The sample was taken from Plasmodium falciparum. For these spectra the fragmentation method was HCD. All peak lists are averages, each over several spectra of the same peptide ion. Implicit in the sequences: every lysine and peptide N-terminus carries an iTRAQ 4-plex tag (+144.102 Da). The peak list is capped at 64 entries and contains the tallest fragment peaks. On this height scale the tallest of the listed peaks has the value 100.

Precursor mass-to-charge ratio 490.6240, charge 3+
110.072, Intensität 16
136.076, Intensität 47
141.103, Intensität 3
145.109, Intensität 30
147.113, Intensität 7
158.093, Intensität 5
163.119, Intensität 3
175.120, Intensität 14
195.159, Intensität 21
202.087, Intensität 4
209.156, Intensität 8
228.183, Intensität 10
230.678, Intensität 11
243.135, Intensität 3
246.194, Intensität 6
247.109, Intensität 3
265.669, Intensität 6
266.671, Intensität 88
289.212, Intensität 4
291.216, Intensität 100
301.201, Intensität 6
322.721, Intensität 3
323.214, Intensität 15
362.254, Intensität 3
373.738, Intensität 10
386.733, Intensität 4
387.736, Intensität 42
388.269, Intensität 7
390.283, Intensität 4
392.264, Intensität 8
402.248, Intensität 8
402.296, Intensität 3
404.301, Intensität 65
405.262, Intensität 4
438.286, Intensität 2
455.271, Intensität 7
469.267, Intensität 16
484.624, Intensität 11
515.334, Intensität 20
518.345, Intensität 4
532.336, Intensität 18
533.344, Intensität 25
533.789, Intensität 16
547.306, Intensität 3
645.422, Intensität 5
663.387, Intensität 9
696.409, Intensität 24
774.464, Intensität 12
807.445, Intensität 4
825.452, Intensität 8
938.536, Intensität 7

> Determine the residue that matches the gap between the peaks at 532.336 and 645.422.
The gap equals 113.086 and corresponds to leucine or isoleucine (L/I), which has a residue mass of 113.084.

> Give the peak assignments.
291.22 = y1; 266.67 = b2^2+; 404.30 = y2; 136.08 = imm Y; 387.74 = b4^2+; 145.11 = tag ion; 533.34 = y3; 696.41 = y4; 515.33 = y3-18; 532.34 = b2; 469.27 = b5^2+; 533.79 = b6^2+; 323.21 = b3^2+; 774.46 = b4; 484.62 = p-18^3+; 209.16 = b1^2+; 825.45 = y5; 938.54 = y6; 645.42 = b3; 807.45 = y5-18; 243.14 = int. IE

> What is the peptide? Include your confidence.
KDIEYEIK
Match confidence: firm, 99%

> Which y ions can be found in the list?
y1, y2, y3, y4, y5 and y6.

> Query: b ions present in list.
b1, b2, b3, b4, b5 and b6.

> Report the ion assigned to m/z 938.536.
The ion observed at m/z 938.536 is y6. It represents the last 6 residues (IEYEIK), charge 1+.